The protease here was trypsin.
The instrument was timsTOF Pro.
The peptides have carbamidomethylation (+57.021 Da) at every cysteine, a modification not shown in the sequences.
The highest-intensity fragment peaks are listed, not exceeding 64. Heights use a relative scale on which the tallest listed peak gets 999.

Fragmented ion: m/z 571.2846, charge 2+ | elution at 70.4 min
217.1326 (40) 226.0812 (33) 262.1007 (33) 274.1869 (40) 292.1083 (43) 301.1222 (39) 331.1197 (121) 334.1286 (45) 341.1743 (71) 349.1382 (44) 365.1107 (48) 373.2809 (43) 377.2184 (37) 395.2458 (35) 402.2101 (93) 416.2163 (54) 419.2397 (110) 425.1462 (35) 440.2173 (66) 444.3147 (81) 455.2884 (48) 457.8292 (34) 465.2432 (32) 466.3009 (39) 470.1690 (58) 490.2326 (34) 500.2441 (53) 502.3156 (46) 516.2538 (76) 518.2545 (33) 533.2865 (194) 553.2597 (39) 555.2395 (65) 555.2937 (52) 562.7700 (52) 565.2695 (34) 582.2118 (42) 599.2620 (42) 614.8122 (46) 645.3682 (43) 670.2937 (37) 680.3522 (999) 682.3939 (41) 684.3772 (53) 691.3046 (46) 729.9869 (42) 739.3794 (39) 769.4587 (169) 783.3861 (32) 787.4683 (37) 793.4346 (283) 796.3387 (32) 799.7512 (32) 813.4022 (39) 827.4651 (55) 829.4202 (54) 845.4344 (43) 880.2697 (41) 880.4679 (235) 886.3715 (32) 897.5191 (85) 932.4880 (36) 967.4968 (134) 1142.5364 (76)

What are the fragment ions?
b3+ 262.1007, b4-H2O+ 331.1197, b4+ 349.1382, y3-NH3+ 402.2101, y3+ 419.2397, y4-NH3+ 516.2538, y4+ 533.2865, prec-NH3++ 562.7700, y5+ 680.3522, y6+ 793.4346, y7+ 880.4679, y8+ 967.4968

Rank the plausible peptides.
SSSSIFNPFR (0.99)

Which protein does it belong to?
GTPase-activating protein gyp7 (gyp7, Q9UUH7), residues 250 to 259.

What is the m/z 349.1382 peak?
The ion b4+ accounts for m/z 349.1382: the first 4 residues (SSSS), charge 1+.

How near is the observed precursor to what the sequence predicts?
Theoretical m/z 571.2855; mass error -1.5 ppm.

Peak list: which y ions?
y3, y4, y5, y6, y7 and y8.